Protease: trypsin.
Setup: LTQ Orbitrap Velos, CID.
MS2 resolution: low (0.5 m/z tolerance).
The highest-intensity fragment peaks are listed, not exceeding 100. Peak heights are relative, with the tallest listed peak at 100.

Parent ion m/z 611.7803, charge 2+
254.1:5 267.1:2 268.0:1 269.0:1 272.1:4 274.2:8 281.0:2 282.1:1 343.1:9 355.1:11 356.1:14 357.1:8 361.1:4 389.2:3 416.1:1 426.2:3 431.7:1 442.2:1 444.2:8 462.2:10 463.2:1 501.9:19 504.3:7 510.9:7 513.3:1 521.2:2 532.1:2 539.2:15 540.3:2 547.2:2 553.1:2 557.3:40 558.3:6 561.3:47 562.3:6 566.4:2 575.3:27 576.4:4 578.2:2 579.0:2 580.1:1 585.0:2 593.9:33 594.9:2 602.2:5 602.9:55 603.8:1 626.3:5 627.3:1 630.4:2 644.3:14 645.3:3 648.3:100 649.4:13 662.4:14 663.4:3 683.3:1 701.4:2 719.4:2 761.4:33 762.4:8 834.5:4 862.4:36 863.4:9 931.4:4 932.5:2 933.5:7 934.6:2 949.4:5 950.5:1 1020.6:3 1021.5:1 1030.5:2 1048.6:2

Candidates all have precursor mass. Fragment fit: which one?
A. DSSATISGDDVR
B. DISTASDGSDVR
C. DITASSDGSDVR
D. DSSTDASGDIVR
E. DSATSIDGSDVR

Selected: A, DSSATISGDDVR. Matching the b and y ions to the spectrum gives 19 for A, 7 for B, 7 for C, 7 for D and 11 for E.

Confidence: 99%
What each peak is: 272.1 b3-H2O; 274.2 y2; 343.1 b4-H2O; 361.1 b4; 389.2 y3; 444.2 b5-H2O; 462.2 b5; 463.2 b5 M+1; 501.9 y10-H2O 2+; 504.3 y4; 510.9 y10 2+; 557.3 b6-H2O; 561.3 y5; 562.3 y5 M+1; 575.3 b6; 576.4 b6 M+1; 602.9 parent-H2O 2+; 644.3 b7-H2O; 645.3 b7-H2O M+1; 648.3 y6; 649.4 y6 M+1; 662.4 b7; 663.4 b7 M+1; 719.4 b8; 761.4 y7; 762.4 y7 M+1; 834.5 b9; 862.4 y8; 863.4 y8 M+1; 931.4 b10-H2O; 932.5 b10-H2O M+1; 933.5 y9; 934.6 y9 M+1; 949.4 b10; 950.5 b10 M+1; 1020.6 y10; 1021.5 y10 M+1; 1048.6 b11